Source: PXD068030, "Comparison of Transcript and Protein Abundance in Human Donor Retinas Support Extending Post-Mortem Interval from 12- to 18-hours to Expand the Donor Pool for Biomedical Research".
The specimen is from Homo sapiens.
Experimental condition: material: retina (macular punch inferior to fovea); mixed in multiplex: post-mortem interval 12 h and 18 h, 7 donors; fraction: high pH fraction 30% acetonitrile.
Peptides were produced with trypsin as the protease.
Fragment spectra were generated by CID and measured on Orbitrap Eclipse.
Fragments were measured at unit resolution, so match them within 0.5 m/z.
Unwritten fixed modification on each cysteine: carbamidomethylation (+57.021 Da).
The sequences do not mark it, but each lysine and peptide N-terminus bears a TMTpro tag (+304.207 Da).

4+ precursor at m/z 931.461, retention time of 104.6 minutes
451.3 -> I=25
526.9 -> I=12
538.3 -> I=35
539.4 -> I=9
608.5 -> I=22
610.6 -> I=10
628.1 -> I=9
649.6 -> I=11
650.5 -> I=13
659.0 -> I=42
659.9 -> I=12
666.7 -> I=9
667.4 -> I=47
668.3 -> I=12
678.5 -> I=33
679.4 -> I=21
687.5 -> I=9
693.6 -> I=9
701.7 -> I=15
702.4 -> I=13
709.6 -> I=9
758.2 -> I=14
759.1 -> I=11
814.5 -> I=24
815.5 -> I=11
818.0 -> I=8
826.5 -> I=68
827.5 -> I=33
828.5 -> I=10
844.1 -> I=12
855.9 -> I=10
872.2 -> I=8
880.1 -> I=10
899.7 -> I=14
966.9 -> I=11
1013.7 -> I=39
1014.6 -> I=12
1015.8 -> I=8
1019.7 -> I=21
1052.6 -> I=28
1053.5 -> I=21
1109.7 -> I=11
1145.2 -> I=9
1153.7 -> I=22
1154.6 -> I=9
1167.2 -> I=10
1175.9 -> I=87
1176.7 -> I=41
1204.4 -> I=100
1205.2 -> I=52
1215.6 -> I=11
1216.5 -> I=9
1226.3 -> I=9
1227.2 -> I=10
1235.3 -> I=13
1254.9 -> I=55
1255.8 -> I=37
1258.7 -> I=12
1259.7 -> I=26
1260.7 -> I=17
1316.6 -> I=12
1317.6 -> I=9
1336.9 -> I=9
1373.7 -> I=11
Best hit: TICFPEYTGPNTYEDAAAYIQAQFESK (99%)
PTMs: only the fixed ones; Elemental formula: C156[13C]14H250N34[15N]4O53S; Intensity explained: 58%; Cleavages seen: 13 of 26; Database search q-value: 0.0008; Protein: Guanine nucleotide-binding protein G(o) subunit alpha (GNAO1, P09471); Residues: 285-311; Species: Homo sapiens; Neutral mass: 3721.815 Da
Peak identities:
451.3 -> I=25 y1
526.9 -> I=12 unassigned
538.3 -> I=35 y2
539.4 -> I=9 y2 isotope
608.5 -> I=22 unassigned
610.6 -> I=10 unassigned
628.1 -> I=9 y8++
649.6 -> I=11 unassigned
650.5 -> I=13 unassigned
659.0 -> I=42 b8++
659.9 -> I=12 unassigned
666.7 -> I=9 unassigned
667.4 -> I=47 y3
668.3 -> I=12 y3 isotope
678.5 -> I=33 unassigned
679.4 -> I=21 unassigned
687.5 -> I=9 unassigned
693.6 -> I=9 unassigned
701.7 -> I=15 unassigned
702.4 -> I=13 unassigned
709.6 -> I=9 y9++
758.2 -> I=14 unassigned
759.1 -> I=11 unassigned
814.5 -> I=24 y4
815.5 -> I=11 y4 isotope
818.0 -> I=8 unassigned
826.5 -> I=68 b4
827.5 -> I=33 b4 isotope
828.5 -> I=10 unassigned
844.1 -> I=12 unassigned
855.9 -> I=10 unassigned
872.2 -> I=8 unassigned
880.1 -> I=10 unassigned
899.7 -> I=14 unassigned
966.9 -> I=11 unassigned
1013.7 -> I=39 y6
1014.6 -> I=12 y6 isotope
1015.8 -> I=8 unassigned
1019.7 -> I=21 y15++
1052.6 -> I=28 b6
1053.5 -> I=21 b6 isotope
1109.7 -> I=11 unassigned
1145.2 -> I=9 unassigned
1153.7 -> I=22 b18++
1154.6 -> I=9 unassigned
1167.2 -> I=10 unassigned
1175.9 -> I=87 y18++
1176.7 -> I=41 unassigned
1204.4 -> I=100 y19++
1205.2 -> I=52 unassigned
1215.6 -> I=11 b7
1216.5 -> I=9 b7 isotope
1226.3 -> I=9 unassigned
1227.2 -> I=10 unassigned
1235.3 -> I=13 b19++
1254.9 -> I=55 y20++ or y8
1255.8 -> I=37 unassigned
1258.7 -> I=12 unassigned
1259.7 -> I=26 unassigned
1260.7 -> I=17 unassigned
1316.6 -> I=12 b8
1317.6 -> I=9 b8 isotope
1336.9 -> I=9 unassigned
1373.7 -> I=11 b9